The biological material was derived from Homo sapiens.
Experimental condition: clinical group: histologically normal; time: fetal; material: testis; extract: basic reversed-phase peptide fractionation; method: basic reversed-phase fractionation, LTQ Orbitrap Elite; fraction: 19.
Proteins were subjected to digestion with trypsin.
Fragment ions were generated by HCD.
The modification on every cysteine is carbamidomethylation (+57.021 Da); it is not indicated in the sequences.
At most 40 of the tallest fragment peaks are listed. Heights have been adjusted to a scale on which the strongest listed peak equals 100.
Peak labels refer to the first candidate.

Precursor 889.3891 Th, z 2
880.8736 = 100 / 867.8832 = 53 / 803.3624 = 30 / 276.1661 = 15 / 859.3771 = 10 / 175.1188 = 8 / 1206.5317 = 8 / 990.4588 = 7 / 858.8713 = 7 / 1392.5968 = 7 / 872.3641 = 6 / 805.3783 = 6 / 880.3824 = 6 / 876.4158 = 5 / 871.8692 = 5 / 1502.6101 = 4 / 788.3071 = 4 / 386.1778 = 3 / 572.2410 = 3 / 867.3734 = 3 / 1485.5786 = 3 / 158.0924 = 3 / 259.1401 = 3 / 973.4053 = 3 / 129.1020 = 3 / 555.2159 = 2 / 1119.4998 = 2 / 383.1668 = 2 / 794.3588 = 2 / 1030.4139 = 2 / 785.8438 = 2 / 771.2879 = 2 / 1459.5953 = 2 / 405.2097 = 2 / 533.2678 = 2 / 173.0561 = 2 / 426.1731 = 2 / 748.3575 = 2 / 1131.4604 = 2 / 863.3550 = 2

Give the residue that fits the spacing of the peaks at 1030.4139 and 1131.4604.
The residue mass of threonine (T) is 101.0477, which matches the gap of 101.0465.

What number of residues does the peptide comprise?
It contains 16 residues.

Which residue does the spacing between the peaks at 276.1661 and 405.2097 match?
A difference of 129.0436 is observed; it matches glutamate (E), residue mass 129.0426.

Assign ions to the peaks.
175.1188 y1+ +R; 276.1661 y2+ +T; 405.2097 y3+ +E; 533.2678 y4+ +Q; 748.3575 y6+ +TN; 805.3783 y7+ +G; 876.4158 y8+ +A; 990.4588 y9+ +N; 1119.4998 y10+ +E; 1206.5317 y11+ +S; 1392.5968 y13+ +GE; 803.3624 y15++ +GR; 173.0561 b1+ +(carb)-E; 386.1778 b3+ +GR; 572.2410 b5+ +GE; 1030.4139 b10+; 1131.4604 b11+ +T; 1502.6101 b14+ +NQE; 158.0924 y1-NH3+; 259.1401 y2-NH3+; 794.3588 y15-H2O++; 426.1731 b4-NH3+; 555.2159 b5-NH3+; 771.2879 b7-NH3+; 1485.5786 b14-NH3+; 880.3824 precursor-H2O++; 880.8736 precursor-NH3++

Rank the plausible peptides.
{"(carb)-EGRGESENAGTNQETR": "99%"}

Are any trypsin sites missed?
Missed after R3; count 1.

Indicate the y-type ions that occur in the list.
y1, y2, y3, y4, y6, y7, y8, y9, y10, y11, y13 and y15.

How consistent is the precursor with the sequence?
Referenced to the computed m/z of 889.3884, the error is +0.8 ppm.

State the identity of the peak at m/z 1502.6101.
mz=1502.6101; ion=b14+; description=the first 14 residues (EGRGESENAGTNQE), charge 1+